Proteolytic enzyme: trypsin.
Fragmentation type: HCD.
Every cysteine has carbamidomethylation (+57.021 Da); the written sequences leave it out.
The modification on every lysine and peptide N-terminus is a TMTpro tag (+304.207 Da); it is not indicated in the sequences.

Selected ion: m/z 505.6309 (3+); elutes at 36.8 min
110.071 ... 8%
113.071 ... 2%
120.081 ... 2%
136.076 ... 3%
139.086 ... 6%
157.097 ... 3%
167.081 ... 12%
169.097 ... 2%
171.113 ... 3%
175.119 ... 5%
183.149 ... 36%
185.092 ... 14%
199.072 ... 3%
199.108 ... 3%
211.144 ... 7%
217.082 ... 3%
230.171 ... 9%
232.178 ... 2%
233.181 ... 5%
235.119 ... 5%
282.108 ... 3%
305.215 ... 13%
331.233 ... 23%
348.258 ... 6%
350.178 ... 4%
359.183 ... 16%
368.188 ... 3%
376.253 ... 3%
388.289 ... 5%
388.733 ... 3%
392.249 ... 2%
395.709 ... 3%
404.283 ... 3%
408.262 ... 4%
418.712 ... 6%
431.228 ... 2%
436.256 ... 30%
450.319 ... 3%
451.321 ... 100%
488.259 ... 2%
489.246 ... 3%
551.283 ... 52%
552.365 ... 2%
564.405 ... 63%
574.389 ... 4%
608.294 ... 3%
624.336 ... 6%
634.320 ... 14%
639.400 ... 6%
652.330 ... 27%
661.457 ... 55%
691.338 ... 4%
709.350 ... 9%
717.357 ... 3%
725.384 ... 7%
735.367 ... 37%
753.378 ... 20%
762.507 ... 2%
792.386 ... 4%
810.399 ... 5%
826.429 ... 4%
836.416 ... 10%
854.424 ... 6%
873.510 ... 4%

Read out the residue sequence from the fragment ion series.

The 3+ precursor at m/z 505.6309 corresponds to a neutral mass of 1513.871 Da.

From a start of water plus a proton (19.018), the y ions read from the C-terminal end:
y1 451.321: +432.303 = K(+304.21)
y2 564.405: +113.084 = L/I
y3 661.457: +97.052 = P
y4 762.507: +101.050 = T
Intact peptide (MH+) less the final y ion: 752.37 = residues not identified by this step

b ladder (N-terminus first), start = proton (1.007):
b1 436.256: +435.249 = M with the terminal +304.21
b2 551.283: +115.027 = D
b3 652.330: +101.047 = T
b4 753.378: +101.048 = T
b5 854.424: +101.046 = T
What is left from the last b ion to MH+ less water: 642.44 = residues not identified by this step

With a calculated mass of 1513.867 Da, MDTTTPLK is the matched peptide. Note that the steps do not separate L from I.

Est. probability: 0.99
Identified fragments: {"y_1": 451.321, "y_2": 564.405, "y_3": 661.457, "y_3^2": 331.233, "y_4": 762.507, "b_1": 436.256, "b_2": 551.283, "b_3": 652.330, "b_4": 753.378, "b_5": 854.424, "b_3-H2O": 634.320, "b_4-H2O": 735.367, "b_5-H2O": 836.416, "a_1": 408.262, "a_3": 624.336, "a_4": 725.384, "a_5": 826.429, "internal TP-CO": 171.113, "internal PL-CO": 183.149, "internal DT-H2O": 199.072, "internal TP": 199.108, "internal PL": 211.144, "internal DT": 217.082, "tag ion": 305.215}